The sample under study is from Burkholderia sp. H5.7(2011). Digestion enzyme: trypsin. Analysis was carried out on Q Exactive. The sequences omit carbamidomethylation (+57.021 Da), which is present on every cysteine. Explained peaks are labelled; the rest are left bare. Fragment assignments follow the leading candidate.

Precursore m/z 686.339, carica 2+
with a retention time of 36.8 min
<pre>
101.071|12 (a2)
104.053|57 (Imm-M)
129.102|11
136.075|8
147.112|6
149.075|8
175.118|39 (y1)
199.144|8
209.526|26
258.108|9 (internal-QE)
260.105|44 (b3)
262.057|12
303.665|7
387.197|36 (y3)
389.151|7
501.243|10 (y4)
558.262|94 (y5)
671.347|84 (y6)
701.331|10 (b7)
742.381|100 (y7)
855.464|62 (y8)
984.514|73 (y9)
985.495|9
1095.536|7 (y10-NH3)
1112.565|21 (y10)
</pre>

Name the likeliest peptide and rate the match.
GAMQELALGNPDR (confidence 99%)

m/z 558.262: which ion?
That's y5 at m/z 558.262, in other words the last 5 residues (GNPDR), charge 1+.